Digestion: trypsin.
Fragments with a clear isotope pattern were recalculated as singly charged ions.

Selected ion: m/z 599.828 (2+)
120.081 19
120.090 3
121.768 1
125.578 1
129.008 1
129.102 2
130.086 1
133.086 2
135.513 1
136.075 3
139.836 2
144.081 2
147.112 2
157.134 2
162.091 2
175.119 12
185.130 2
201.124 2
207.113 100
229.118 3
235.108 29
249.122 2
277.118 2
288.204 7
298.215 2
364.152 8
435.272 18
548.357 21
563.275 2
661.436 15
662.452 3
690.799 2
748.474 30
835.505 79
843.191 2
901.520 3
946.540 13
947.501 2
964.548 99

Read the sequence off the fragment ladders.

Given a precursor m/z of 599.828 and a charge of 2+, the neutral mass equals 1197.641 Da.

y series, C-terminal residue first, counted from water plus a proton (19.018):
y1 175.119: +156.101 = R
y2 288.204: +113.085 = L/I
y3 435.272: +147.068 = F
y4 548.357: +113.085 = L/I
y5 661.436: +113.079 = L/I
y6 748.474: +87.038 = S
y7 835.505: +87.031 = S
y8 964.548: +129.043 = E
Between the last y ion and the whole peptide (MH+): 234.10 = possibly A + Y, or F + S, or H + P (order not shown)

Reading the b ions from the N-terminus, with a proton (1.007) as the start:
b2 235.108: +234.101 = possibly A + Y, or F + S, or H + P (order not shown)
b3 364.152: +129.044 = E

Combined: [234.101 Da]ESSLLFLR. These steps give only the mass of each gap. L is written for L/I.

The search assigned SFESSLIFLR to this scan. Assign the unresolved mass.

SF weighs 234.100, for the gap of 234.101.
Calculated mass 1197.639 Da; observed 1197.641 Da.

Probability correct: 99%
Ions assigned:
- a2, 207.113
- y8, 964.548
- y7, 835.505
- y6, 748.474
- b2, 235.108
- y4, 548.357
- Imm-F, 120.081
- y3, 435.272
- y5, 661.436
- y8-H2O, 946.540
- y1, 175.119
- b3, 364.152
- y2, 288.204
- FE-CO internal, 249.122
- FE internal, 277.118
- SL internal, 201.124